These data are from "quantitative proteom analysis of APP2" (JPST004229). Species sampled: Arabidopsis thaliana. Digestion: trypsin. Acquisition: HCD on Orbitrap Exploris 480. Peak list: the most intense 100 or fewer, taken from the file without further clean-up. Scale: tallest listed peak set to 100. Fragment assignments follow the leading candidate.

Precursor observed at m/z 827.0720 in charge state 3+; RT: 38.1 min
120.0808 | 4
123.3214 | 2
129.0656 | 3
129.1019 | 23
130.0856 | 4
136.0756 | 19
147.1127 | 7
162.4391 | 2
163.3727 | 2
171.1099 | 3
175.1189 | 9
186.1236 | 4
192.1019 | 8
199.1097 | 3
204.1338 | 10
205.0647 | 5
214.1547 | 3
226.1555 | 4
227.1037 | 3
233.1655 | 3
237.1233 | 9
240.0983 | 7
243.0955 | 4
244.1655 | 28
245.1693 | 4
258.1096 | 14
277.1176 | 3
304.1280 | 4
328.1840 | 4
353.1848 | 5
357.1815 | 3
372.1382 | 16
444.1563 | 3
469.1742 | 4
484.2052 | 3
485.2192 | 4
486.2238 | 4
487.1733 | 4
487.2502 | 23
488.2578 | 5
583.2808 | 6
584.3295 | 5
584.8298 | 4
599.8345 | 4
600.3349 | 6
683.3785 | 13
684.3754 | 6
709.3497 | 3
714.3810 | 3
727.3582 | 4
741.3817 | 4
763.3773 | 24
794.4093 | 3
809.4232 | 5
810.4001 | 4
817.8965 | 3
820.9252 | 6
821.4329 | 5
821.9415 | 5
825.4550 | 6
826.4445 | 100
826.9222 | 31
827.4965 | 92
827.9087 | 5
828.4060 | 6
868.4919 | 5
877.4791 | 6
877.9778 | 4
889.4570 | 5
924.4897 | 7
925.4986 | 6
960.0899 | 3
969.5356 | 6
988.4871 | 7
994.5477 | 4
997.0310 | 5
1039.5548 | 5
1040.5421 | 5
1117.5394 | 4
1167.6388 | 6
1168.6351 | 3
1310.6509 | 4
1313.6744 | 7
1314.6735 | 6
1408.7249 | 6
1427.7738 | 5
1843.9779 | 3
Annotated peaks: y1 +K 147.1127, y2 +G 204.1338, y5 +PAD 487.2502, y7 +PV 683.3785, y9 +GK 868.4919, y10 +T 969.5356, y12^2 +TQ 599.8345, y13 +D 1313.6744, y16^2 +DVI 820.9252, y17^2 +L 877.4791, b4 469.1742, y1-H2O 129.1019, y1-NH3 130.0856, y2-H2O 186.1236, y14-H2O 1408.7249, y19-H2O^2 997.0310, b3-H2O 304.1280, a2 237.1233, LDV internal 328.1840, Y immonium 136.0756, y5 iso1 488.2578, y7 iso1 684.3754, y16^2 iso1 821.4329, y16^2 iso2 821.9415, y17^2 iso1 877.9778, y13 iso1 1314.6735
Ranked matches:
* YTGM[Oxidation]EQLDVIDTQTGKPVPADGK, 0.99
Molecular formula: C106H171N27O39S; Theoretical neutral mass: 2478.1948 Da; Precursor mass error: -0.3 ppm; Cleavages seen: 11 of 22; Observed mass: 2478.194 Da; Residues the ladder does not order: Y1-M4, E5-Q6, D8-I10, T12-Q13, G15-K16, P17-V18, P19-D21